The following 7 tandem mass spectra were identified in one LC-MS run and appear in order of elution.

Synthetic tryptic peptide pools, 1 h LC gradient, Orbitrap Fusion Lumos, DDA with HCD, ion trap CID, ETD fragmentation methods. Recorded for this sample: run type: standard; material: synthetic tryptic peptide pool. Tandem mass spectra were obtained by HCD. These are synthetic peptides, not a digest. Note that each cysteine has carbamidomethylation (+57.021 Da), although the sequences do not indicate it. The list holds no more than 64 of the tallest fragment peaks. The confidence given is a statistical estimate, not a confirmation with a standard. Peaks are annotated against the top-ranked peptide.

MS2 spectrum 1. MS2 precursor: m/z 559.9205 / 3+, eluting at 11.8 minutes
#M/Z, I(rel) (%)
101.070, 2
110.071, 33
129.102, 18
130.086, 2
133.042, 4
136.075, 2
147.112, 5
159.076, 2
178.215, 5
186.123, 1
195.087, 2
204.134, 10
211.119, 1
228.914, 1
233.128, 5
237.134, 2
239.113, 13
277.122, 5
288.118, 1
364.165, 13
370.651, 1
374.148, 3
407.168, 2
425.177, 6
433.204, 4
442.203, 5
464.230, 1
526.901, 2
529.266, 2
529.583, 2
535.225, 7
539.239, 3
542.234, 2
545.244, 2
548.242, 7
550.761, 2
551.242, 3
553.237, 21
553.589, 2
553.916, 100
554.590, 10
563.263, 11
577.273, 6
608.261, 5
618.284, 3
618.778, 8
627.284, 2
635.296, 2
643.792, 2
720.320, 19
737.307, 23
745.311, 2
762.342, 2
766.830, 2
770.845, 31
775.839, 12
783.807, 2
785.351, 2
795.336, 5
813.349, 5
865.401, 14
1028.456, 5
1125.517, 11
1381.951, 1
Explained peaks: 101.070 imm(Q), 110.071 imm(H), 129.102 y1-18, 130.086 y1-17, 133.042 imm(C(cam)), 136.075 imm(Y), 147.112 y1, 159.076 int TG, 186.123 y2-18, 204.134 y2, 211.119 a2, 239.113 b2, 277.122 b5^2, 288.118 int TGE, 364.165 y3, 374.148 int CNV, 425.177 b4, 433.204 y7^2, 535.225 b5-18, 542.234 b9-18^2, 551.242 b9^2, 553.237 b5, 553.916 precursor-18^3, 563.263 y9^2, 577.273 y5, 608.261 b10^2, 618.778 y10-17^2, 627.284 y10^2, 720.320 y12^2, 737.307 y6, 762.342 y13-17^2, 770.845 y13^2, 785.351 a7, 795.336 b7-18, 813.349 b7, 865.401 y7, 1028.456 y8, 1125.517 y9
Shortlist:
1. HTGEQPYKCNVCGK [0.99]
PTMs: only the fixed ones
Monoisotopic mass: 1676.7399 Da
Explained intensity: 83%

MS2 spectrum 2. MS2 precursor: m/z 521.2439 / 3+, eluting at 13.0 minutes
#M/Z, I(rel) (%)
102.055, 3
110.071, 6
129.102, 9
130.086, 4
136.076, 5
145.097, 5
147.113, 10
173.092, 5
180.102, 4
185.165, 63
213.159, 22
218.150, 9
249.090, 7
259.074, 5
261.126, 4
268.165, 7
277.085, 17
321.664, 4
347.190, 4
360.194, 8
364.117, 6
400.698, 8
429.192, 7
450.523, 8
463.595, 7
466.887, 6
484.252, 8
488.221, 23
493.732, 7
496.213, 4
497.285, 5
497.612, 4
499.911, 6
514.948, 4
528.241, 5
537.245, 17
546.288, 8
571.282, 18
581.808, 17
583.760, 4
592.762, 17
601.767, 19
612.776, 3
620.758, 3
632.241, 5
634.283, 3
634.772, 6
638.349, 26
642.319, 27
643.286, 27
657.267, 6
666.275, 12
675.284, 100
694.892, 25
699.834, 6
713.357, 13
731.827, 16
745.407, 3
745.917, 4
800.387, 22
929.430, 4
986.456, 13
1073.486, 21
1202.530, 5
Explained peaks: 102.055 imm(E), 110.071 imm(H), 129.102 y1-18, 130.086 y1-17, 147.113 y1, 185.165 a2, 213.159 b2, 218.150 y2, 249.090 int M(+15.99)E-28, 259.074 int M(+15.99)E-18, 261.126 int IM(+15.99), 277.085 int M(+15.99)E, 321.664 y6^2, 347.190 y3, 360.194 b3, 364.117 int M(+15.99)ES, 400.698 y8^2, 450.523 y13^3, 484.252 y4, 488.221 y14^3, 493.732 y10^2, 499.911 precursor-64^3, 528.241 y11-18^2, 537.245 y11^2, 571.282 y5, 592.762 y12-18^2, 601.767 y12^2, 642.319 y6, 643.286 y13-64^2, 666.275 y13-18^2, 675.284 y13^2, 699.834 y14-64^2, 713.357 y7, 731.827 y14^2, 800.387 y8, 929.430 y9, 986.456 y10, 1073.486 y11, 1202.530 y12
Shortlist:
1. VIM(+15.99)ESGESAASHEAK [0.99]
PTMs: oxidation on M3
Monoisotopic mass: 1560.7090 Da
Explained intensity: 77%

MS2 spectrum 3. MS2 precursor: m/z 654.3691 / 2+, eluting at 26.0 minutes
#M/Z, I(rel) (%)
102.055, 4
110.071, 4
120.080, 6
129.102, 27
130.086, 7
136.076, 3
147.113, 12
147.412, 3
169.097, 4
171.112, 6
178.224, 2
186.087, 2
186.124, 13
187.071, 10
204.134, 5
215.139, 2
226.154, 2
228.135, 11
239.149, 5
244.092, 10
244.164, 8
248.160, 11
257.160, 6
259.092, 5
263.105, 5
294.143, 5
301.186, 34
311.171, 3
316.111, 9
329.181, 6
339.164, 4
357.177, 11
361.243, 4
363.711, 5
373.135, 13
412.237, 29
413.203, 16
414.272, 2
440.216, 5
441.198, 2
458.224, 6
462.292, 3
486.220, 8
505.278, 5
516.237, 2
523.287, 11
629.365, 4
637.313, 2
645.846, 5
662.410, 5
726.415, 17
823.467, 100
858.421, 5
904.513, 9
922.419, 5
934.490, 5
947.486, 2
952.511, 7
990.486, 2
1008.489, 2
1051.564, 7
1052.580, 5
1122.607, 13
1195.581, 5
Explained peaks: 120.080 imm(F), 129.102 y1-18, 130.086 y1-17, 147.113 y1, 169.097 b2-17, 186.124 b2, 239.149 b3-18, 248.160 y2, 257.160 b3, 311.171 int QSL-18, 329.181 int QSL, 361.243 y3, 462.292 y4, 645.846 precursor-17^2, 662.410 y6, 904.513 y8, 947.486 b9, 1051.564 y9, 1052.580 y9 isotope, 1122.607 y10
Shortlist:
1. GKAFNQSLTLTK [0.99]
PTMs: none
Monoisotopic mass: 1306.7245 Da
Explained intensity: 28%

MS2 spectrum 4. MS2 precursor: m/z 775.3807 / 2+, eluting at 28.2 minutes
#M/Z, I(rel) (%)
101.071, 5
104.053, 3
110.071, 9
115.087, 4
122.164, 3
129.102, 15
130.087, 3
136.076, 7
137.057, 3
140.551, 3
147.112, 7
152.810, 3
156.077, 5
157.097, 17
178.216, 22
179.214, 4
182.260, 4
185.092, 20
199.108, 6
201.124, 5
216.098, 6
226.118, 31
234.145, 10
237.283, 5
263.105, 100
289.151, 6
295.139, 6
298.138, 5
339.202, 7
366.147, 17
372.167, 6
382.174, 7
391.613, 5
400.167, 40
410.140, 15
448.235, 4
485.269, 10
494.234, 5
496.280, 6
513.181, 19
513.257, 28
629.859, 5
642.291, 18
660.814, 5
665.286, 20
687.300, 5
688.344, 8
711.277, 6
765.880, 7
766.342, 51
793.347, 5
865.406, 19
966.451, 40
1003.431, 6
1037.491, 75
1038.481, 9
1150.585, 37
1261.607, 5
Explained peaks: 101.071 imm(Q), 104.053 imm(M), 129.102 y1-18, 130.087 y1-17, 147.112 y1, 157.097 a2, 185.092 b2, 201.124 int TV, 216.098 int SQ, 234.145 y2, 382.174 b4-18, 485.269 a5, 494.234 y4, 513.257 b5, 665.286 y6, 766.342 y7, 865.406 y8, 966.451 y9, 1037.491 y10, 1038.481 y10 isotope, 1150.585 y11, 1261.607 y12-17
Shortlist:
1. SPSQIATVTGNMESK [0.99]
PTMs: none
Monoisotopic mass: 1548.7454 Da
Explained intensity: 49%

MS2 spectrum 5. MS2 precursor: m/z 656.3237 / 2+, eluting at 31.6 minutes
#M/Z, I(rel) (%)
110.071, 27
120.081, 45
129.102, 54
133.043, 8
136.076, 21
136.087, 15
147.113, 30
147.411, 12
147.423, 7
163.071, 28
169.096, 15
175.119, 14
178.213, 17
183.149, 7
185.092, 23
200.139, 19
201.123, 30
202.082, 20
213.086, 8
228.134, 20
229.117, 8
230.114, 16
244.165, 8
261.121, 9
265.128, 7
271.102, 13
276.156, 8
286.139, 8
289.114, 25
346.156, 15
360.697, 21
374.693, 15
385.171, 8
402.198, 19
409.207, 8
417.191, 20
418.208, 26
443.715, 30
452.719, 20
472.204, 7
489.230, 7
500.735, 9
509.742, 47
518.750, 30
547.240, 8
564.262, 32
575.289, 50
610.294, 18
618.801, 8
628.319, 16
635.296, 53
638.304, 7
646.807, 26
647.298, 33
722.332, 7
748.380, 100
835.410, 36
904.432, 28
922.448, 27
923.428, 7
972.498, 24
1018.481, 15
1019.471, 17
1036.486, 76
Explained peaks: 120.081 imm(F), 133.043 a1, 163.071 y2, 200.139 int KA, 201.123 int IS, 202.082 int SN, 228.134 int NL, 271.102 int SSN-18, 276.156 y3, 289.114 int SSN, 346.156 b3, 374.693 b7^2, 402.198 int ISSN, 409.207 b8-18^2, 417.191 b4, 418.208 b8^2, 452.719 b9-18^2, 509.742 b10-18^2, 518.750 b10^2, 547.240 b5-17, 564.262 b5, 575.289 b11^2, 610.294 b12-17^2, 618.801 b12^2, 635.296 b6, 748.380 b7, 835.410 b8, 904.432 b9-18, 922.448 b9, 1018.481 b10-18, 1019.471 b10-17, 1036.486 b10
Shortlist:
1. CGKAFAISSNLSG [0.99]
PTMs: only the fixed ones
Monoisotopic mass: 1310.6289 Da
Explained intensity: 64%

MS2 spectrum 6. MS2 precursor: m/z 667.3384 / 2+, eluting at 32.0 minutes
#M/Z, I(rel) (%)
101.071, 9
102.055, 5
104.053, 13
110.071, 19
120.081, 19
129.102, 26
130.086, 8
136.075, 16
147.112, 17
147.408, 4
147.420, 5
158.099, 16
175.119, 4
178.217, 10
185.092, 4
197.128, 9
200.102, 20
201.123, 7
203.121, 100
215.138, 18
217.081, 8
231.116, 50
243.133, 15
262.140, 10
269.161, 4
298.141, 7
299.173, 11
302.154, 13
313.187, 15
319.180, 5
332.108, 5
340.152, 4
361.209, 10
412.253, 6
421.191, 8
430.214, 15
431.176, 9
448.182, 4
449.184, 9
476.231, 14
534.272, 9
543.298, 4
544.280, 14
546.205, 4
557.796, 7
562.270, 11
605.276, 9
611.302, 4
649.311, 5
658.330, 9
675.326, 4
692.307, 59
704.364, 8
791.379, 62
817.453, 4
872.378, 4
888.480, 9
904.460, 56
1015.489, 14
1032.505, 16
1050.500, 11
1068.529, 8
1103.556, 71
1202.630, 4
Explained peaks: 101.071 imm(Q), 102.055 imm(E), 104.053 imm(M), 129.102 y1-18, 130.086 y1-17, 147.112 y1, 200.102 int AQ, 203.121 a2, 217.081 int SE, 231.116 b2, 262.140 y2, 299.173 int VAQ, 302.154 b3, 313.187 int AQL, 332.108 int SED, 361.209 y3, 412.253 int VAQL, 430.214 b4, 431.176 int VSED, 476.231 y4, 543.298 b5, 605.276 y5, 658.330 precursor-18^2, 692.307 y6, 791.379 y7, 904.460 y8, 1015.489 y9-17, 1032.505 y9, 1103.556 y10, 1202.630 y11
Shortlist:
1. MVAQLVSEDVDK [0.99]
PTMs: none
Monoisotopic mass: 1332.6595 Da
Explained intensity: 70%

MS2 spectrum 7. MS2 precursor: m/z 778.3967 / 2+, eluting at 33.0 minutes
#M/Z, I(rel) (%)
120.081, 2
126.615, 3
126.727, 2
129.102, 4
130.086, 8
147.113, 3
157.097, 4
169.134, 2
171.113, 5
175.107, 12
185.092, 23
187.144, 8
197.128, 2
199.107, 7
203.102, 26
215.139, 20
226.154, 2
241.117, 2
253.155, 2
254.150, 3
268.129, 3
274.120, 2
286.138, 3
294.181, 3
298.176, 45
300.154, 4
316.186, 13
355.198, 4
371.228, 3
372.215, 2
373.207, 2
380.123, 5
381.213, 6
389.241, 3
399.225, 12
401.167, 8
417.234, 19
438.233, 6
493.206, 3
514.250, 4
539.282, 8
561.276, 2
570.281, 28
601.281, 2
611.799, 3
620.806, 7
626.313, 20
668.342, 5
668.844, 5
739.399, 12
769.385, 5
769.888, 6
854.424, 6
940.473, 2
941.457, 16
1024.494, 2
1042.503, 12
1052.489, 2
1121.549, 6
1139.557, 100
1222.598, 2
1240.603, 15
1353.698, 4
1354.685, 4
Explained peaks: 120.081 imm(F), 129.102 y1-18, 130.086 y1-17, 147.113 y1, 171.113 int TP-28, 175.107 a2, 185.092 b2-18, 187.144 int TL-28, 197.128 int TL-18, 199.107 int TP, 203.102 b2, 215.139 int TL, 268.129 int PTS-18, 286.138 int PTS, 294.181 y2, 298.176 b3-18, 300.154 int TPT, 316.186 b3, 381.213 y3, 389.241 a4, 399.225 b4-18, 401.167 int PTSD, 417.234 b4, 438.233 y4, 514.250 int PTSDI, 539.282 y5, 561.276 y11-18^2, 570.281 y11^2, 601.281 int PTSDIS, 611.799 y12-18^2, 620.806 y12^2, 626.313 y6, 668.342 y13-18^2, 668.844 y13-18^2 isotope, 739.399 y7, 769.385 precursor-18^2, 769.888 precursor-17^2, 854.424 y8, 941.457 y9, 1024.494 y10-18, 1042.503 y10, 1121.549 y11-18, 1139.557 y11, 1222.598 y12-18, 1240.603 y12, 1353.698 y13, 1354.685 y13 isotope
Shortlist:
1. TTLTPTSDISTGSFK [0.99]
PTMs: none
Monoisotopic mass: 1554.7777 Da
Explained intensity: 92%